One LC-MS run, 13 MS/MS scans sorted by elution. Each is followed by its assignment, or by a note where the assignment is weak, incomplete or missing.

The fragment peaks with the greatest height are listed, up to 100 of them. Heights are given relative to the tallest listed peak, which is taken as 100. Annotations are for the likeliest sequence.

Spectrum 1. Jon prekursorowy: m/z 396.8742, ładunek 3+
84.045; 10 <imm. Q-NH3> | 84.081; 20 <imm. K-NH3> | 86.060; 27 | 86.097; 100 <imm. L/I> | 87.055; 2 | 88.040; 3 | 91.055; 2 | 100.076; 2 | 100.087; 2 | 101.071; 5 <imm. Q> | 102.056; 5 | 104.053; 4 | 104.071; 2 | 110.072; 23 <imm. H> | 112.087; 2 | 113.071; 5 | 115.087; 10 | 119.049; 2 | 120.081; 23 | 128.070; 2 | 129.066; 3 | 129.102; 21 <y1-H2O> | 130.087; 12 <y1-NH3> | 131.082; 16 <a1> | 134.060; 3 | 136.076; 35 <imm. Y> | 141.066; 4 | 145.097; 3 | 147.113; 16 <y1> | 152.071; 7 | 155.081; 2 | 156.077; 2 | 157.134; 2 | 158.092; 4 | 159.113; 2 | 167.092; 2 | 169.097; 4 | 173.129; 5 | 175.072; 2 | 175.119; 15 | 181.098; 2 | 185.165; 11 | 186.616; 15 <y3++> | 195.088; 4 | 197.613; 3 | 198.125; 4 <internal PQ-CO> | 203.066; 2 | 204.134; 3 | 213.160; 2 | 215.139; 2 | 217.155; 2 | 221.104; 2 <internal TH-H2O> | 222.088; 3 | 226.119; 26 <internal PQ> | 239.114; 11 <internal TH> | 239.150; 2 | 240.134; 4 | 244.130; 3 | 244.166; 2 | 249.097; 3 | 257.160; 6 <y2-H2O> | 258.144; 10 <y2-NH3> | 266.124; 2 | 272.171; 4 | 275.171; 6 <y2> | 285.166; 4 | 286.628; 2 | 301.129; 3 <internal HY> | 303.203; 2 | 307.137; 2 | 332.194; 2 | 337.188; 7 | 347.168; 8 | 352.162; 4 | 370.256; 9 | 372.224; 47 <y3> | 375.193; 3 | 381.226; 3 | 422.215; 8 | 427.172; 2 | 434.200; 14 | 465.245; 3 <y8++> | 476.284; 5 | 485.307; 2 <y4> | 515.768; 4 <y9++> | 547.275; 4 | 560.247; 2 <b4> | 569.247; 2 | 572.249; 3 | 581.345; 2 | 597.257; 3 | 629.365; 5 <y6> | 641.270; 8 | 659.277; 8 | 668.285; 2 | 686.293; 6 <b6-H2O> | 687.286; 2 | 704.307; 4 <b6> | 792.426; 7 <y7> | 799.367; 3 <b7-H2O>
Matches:
* [Carbamidomethyl]-TTHYGSLPQK 85%
* something unlisted 15%
Elemental formula: C52H81N15O17; Theoretical neutral mass: 1187.5935 Da; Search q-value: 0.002; Source protein: Myelin basic protein (Mbp, P04370); Species: Mus musculus; Residues whose order the peaks leave open: G5-S6

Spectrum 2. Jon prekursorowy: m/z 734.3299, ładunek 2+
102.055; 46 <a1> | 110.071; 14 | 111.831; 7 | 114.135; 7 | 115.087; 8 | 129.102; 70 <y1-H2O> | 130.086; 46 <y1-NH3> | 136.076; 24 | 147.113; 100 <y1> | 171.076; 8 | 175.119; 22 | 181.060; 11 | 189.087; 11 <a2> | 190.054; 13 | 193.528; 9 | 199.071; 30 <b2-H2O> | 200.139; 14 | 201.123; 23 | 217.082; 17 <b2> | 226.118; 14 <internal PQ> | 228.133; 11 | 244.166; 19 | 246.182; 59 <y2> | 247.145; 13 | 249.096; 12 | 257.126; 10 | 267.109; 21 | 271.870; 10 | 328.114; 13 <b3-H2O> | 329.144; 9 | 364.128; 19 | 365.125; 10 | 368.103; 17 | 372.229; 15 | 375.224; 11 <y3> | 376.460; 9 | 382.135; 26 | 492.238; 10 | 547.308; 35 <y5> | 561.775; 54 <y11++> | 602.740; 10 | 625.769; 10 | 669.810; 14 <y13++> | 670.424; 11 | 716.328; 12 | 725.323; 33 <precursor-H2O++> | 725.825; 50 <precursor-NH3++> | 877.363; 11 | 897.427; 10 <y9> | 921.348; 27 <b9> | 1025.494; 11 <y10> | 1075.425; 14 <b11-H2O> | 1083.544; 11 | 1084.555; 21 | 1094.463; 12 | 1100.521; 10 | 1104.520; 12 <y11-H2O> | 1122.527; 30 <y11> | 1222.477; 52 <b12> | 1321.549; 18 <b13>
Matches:
* ESEPQAAADATEVK + a sodium ion in place of a proton (+21.982 Da) (site open) 90%
Source protein: Brain acid soluble protein 1 (Basp1, Q91XV3); Species: Mus musculus

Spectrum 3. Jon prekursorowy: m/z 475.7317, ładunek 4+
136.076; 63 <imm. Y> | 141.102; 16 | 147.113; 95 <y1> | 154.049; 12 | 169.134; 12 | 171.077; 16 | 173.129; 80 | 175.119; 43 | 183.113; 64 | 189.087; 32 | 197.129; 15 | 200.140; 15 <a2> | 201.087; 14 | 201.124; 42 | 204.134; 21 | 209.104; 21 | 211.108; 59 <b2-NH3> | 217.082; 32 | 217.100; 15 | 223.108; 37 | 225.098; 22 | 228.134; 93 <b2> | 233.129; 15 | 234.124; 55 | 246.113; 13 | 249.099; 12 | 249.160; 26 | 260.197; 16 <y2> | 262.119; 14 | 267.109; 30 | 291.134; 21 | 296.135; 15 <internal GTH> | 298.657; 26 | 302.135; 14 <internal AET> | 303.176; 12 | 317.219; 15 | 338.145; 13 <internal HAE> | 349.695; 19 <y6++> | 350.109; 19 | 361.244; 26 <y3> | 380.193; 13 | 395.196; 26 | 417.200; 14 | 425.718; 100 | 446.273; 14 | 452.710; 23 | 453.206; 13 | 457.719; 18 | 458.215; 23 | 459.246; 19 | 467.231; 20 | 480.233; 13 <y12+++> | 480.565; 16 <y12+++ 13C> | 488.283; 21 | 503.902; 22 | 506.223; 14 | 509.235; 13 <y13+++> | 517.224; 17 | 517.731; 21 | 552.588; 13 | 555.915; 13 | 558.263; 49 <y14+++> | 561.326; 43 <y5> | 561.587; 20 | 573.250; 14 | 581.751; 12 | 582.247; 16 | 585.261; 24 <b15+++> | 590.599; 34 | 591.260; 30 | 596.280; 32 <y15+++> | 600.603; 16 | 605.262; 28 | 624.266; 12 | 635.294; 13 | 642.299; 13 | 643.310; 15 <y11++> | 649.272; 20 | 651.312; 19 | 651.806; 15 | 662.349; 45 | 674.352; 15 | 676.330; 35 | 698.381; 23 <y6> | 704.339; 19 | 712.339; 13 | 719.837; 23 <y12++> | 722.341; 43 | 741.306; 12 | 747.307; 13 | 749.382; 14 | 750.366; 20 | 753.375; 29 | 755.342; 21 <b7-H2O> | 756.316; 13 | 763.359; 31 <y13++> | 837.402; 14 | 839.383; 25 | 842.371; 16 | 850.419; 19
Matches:
* LNFSH[Oxidation]GTHEYHAETIK 55%
* LNFSHGTH[Oxidation]EYHAETIK 15%
* something unlisted 30%
The peaks do not settle the modification site.

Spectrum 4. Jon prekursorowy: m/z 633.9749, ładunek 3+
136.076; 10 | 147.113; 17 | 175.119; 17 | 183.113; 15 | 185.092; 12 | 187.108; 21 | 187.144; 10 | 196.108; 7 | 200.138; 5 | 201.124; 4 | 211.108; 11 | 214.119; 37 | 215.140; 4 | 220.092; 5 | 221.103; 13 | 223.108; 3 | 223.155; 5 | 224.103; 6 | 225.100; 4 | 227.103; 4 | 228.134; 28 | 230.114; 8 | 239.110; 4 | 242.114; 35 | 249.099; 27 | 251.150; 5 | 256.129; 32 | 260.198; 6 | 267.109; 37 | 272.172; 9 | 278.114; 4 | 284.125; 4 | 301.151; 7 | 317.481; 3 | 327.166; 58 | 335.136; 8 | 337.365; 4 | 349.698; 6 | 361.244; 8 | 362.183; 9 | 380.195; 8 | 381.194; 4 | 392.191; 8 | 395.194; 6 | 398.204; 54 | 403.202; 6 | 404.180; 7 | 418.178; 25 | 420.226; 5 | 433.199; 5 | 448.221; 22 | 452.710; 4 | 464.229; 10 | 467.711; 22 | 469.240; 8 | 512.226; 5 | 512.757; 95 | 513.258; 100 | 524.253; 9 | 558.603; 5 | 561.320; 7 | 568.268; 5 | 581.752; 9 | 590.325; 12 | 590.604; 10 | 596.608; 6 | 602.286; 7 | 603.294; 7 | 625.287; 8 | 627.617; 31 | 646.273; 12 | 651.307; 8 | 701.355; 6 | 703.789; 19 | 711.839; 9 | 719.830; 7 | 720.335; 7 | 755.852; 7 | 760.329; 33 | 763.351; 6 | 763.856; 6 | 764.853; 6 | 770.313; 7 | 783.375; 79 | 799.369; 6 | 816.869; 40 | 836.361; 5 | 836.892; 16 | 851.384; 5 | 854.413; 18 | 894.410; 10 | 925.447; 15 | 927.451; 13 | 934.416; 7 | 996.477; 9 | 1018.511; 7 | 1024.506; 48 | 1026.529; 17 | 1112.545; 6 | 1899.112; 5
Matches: no confident match

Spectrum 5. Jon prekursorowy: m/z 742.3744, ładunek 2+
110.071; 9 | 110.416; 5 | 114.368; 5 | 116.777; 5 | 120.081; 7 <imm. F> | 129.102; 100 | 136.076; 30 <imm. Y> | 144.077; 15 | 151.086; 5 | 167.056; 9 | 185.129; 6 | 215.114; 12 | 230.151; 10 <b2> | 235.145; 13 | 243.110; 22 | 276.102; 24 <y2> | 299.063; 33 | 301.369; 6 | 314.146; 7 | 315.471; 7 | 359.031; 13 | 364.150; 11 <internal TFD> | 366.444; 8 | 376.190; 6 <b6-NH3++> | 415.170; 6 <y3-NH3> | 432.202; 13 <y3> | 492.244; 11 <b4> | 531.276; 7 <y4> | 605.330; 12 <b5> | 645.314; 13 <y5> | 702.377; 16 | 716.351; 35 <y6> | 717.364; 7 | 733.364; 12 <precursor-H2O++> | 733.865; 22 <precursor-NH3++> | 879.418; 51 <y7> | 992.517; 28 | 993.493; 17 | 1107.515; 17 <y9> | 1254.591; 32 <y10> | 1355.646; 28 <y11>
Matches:
* KTFDLYANVRPC[Carbamidomethyl] 99%
Elemental formula: C66H102N18O19S; Theoretical neutral mass: 1482.7289 Da; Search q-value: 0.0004; Source protein: Isocitrate dehydrogenase [NAD] subunit alpha, mitochondrial (Idh3a, Q9D6R2); Species: Mus musculus; Residues whose order the peaks leave open: P11-C12

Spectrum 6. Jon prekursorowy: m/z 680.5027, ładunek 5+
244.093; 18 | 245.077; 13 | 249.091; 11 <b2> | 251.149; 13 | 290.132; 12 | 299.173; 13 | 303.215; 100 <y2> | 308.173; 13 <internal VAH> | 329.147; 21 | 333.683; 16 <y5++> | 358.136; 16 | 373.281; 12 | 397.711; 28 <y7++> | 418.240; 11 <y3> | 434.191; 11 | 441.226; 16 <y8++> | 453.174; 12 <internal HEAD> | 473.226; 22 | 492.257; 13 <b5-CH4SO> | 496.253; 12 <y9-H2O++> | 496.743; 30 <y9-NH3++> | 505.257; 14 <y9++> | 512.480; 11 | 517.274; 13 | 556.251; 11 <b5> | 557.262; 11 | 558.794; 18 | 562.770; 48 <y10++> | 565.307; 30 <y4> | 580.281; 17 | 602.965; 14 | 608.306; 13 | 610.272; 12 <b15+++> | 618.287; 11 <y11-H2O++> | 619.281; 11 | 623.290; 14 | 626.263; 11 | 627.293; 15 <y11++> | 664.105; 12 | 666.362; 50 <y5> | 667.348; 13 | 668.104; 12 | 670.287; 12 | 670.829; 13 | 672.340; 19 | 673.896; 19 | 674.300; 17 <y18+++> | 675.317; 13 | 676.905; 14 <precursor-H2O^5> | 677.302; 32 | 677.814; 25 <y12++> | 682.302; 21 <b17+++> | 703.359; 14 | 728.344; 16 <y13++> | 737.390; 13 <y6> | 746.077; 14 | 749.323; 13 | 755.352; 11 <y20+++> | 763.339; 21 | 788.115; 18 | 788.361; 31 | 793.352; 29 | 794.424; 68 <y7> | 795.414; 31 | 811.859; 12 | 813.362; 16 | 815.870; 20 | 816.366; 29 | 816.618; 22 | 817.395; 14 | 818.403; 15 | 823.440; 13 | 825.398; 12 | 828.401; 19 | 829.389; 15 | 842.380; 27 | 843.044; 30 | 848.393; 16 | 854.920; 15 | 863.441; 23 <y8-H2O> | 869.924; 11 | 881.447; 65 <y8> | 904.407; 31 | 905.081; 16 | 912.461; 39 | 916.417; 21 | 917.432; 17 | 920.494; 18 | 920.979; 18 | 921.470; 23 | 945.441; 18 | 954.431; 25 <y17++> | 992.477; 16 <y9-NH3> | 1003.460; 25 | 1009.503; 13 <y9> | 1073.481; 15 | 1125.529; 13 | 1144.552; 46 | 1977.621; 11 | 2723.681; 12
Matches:
* M[Oxidation]TVAHMWFDN[Deamidated]QIHEADTTEDQSGATFDKR 40%
* M[Oxidation]TVAHMWFDNQIHEADTTEDQSGATFDKR isolated at M+1 35%
* M[Oxidation]TVAHMWFDNQ[Deamidated]IHEADTTEDQSGATFDKR 15%
Source protein: Sodium/potassium-transporting ATPase subunit alpha-2 (Atp1a2, Q6PIE5); Species: Mus musculus

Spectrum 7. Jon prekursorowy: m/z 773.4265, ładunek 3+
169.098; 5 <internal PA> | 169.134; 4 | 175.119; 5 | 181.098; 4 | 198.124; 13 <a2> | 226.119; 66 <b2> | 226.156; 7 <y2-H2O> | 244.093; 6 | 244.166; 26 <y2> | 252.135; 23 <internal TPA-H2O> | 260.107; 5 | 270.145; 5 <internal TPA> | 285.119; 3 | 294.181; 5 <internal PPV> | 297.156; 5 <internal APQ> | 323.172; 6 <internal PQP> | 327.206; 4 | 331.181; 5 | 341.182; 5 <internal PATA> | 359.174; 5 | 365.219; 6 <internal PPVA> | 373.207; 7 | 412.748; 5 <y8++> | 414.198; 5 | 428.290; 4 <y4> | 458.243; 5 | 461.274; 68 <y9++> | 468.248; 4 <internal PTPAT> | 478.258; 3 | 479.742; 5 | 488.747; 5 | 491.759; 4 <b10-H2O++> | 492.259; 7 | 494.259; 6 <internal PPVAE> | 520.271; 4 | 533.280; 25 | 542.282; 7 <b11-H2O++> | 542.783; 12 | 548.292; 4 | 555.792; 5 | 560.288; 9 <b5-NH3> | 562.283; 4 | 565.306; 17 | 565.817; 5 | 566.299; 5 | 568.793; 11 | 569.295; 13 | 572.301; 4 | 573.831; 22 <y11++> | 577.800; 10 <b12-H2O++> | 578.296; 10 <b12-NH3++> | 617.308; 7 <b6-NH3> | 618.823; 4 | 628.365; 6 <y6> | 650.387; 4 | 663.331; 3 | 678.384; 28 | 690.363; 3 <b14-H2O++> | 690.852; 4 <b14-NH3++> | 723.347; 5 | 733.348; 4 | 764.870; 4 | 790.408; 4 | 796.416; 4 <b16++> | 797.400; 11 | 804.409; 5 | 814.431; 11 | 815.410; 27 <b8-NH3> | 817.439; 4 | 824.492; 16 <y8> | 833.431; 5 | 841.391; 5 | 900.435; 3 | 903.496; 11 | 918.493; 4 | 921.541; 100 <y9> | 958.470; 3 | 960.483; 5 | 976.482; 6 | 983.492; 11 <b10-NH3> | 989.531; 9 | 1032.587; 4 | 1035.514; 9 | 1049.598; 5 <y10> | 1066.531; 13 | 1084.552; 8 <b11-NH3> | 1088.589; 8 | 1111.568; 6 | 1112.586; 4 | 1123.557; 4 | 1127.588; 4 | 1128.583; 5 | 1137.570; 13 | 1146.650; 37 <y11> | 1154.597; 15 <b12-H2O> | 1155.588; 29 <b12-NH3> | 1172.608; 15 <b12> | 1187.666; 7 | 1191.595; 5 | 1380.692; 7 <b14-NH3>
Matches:
* QPTLHGPTPATAPQPPVAEALPK 90%
Elemental formula: C105H168N28O31; Theoretical neutral mass: 2317.2430 Da; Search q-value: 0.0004; Source protein: Protein piccolo (Pclo, Q9QYX7); Species: Mus musculus; Residues whose order the peaks leave open: Q1-P2, T3-A12, A18-E19, A20-L21, P22-K23

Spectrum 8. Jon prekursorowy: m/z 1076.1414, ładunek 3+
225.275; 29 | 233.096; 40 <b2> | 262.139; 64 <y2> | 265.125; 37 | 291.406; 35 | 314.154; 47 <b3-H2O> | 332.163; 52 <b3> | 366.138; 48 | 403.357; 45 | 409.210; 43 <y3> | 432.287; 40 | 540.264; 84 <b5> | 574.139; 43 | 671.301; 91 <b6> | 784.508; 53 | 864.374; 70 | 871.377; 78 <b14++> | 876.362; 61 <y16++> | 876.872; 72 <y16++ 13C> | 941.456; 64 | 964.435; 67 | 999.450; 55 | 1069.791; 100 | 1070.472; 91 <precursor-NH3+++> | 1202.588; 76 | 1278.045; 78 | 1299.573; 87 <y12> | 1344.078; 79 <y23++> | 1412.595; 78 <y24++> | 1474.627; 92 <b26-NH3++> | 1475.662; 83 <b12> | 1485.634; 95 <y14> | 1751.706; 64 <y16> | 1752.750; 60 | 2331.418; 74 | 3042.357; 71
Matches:
* MTVAHMWFDN[Deamidated]QIHEADTTEDQSGATFDK 50%
* MTVAHMWFDNQ[Deamidated]IHEADTTEDQSGATFDK 30%
* something unlisted 20%
The peaks do not settle the modification site.

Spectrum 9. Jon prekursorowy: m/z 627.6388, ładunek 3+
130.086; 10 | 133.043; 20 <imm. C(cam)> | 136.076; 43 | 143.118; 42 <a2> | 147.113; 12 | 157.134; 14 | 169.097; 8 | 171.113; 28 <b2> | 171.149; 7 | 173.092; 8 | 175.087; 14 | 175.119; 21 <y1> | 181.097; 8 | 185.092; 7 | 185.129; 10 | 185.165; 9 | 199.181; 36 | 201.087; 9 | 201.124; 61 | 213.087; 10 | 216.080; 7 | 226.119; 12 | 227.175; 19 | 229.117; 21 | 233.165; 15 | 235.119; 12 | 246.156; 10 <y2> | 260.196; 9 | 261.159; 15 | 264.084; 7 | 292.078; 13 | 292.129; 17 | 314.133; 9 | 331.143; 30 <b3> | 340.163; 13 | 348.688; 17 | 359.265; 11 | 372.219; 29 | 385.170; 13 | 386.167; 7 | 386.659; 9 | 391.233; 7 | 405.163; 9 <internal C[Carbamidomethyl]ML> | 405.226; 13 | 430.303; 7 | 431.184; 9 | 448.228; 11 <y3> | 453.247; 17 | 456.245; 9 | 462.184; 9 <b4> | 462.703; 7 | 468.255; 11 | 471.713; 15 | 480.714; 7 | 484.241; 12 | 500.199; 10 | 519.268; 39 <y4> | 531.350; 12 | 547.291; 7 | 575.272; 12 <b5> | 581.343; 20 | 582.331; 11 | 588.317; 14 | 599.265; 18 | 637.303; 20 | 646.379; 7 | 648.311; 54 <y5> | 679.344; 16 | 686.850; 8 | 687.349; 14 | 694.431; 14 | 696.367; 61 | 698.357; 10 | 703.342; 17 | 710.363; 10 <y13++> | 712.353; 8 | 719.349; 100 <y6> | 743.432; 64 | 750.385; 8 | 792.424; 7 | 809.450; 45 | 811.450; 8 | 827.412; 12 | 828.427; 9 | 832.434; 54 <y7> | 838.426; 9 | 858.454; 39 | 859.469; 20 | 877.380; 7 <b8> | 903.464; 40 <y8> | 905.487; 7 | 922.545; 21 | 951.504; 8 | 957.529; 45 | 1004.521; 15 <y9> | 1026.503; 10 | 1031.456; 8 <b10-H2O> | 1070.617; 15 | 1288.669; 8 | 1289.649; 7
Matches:
* AVC[Carbamidomethyl]MLSNTTAIAEAW[Oxidation]AR 90%
Elemental formula: C79H129N23O26S2; Theoretical neutral mass: 1879.8921 Da; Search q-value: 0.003; Residues whose order the peaks leave open: A1-V2, S6-T8

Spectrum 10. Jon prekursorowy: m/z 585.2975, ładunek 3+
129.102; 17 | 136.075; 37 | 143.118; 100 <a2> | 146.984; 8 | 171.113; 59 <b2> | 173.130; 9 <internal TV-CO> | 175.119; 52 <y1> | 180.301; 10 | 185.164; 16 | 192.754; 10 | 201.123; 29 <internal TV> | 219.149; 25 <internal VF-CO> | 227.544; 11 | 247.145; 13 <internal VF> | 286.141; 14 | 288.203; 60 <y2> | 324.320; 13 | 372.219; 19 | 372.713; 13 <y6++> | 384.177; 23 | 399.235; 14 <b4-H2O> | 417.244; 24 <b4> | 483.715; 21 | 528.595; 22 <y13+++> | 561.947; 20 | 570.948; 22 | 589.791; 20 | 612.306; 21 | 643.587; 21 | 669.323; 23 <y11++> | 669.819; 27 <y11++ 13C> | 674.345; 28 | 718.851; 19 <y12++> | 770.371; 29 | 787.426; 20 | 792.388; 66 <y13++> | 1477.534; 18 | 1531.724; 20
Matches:
* AVFVDLEPTVIDEIR + a calcium ion in place of two protons (+37.947 Da) (site open) 40%
* something unlisted 60%

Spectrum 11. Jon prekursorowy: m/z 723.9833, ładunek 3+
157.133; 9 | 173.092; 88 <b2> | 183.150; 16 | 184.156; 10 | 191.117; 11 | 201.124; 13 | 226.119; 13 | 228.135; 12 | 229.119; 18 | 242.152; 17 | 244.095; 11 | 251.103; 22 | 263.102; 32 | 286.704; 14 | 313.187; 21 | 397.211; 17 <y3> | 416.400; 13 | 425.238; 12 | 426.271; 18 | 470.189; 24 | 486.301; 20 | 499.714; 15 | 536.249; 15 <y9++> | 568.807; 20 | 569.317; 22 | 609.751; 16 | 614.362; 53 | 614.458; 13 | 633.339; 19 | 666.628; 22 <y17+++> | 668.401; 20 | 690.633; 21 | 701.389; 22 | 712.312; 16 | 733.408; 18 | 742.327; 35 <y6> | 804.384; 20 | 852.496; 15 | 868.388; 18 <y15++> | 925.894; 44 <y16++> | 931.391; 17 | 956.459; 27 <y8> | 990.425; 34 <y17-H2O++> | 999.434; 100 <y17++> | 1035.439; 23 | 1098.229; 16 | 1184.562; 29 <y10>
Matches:
* TAFDEAIAELDTLSEESYK with a calcium ion in place of two protons (+37.947 Da) (unlocalised) 40%
* something unlisted 60%

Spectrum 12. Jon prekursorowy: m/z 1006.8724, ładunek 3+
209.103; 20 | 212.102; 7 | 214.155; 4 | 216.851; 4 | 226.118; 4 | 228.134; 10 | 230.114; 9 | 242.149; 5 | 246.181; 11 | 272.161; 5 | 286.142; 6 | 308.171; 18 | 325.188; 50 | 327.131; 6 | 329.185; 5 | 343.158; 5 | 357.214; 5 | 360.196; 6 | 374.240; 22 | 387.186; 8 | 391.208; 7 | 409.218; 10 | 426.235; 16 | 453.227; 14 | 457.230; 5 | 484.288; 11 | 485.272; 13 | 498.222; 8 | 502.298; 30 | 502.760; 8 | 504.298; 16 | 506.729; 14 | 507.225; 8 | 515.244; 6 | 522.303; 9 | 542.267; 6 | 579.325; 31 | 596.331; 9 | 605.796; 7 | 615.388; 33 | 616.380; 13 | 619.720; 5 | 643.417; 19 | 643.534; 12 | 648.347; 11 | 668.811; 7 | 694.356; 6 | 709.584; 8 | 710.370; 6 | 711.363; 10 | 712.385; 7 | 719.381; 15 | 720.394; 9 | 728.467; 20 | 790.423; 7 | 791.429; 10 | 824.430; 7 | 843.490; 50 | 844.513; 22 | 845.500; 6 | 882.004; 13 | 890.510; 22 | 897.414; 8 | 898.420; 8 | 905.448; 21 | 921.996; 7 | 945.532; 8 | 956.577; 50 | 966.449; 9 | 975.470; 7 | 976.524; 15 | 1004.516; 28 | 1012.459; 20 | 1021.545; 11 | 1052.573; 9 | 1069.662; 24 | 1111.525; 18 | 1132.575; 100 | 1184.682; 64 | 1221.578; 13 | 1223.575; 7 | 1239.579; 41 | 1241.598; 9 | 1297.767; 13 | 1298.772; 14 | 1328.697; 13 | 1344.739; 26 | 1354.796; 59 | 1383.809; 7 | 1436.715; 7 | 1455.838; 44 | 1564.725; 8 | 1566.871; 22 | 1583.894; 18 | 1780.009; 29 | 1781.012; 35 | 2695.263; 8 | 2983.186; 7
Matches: unknown

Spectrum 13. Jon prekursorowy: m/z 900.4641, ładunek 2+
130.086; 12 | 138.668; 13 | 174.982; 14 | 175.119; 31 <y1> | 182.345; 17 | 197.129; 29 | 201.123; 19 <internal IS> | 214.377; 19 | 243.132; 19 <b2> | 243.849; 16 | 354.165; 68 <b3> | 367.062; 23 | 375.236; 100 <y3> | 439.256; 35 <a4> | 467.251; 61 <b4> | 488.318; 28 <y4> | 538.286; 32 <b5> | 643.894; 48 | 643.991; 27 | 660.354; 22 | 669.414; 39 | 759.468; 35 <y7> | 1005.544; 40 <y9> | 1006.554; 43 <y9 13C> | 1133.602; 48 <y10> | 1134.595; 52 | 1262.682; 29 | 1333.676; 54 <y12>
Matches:
* EIE[Dehydrated]IAEQDMSALISLR 80%
* E[Dehydrated]IEIAEQDMSALISLR 5%
The peaks do not settle the modification site.
Source protein: S-adenosylhomocysteine hydrolase-like protein 1 (Ahcyl1, Q80SW1); Species: Mus musculus

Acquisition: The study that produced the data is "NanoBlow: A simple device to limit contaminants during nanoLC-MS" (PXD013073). Sample species: Mus musculus. Recorded for this sample: material: brain tryptic digest; dose: 100 ng peptide injected. Protein cleavage by trypsin. Fragmentation by HCD; spectra measured on Q Exactive.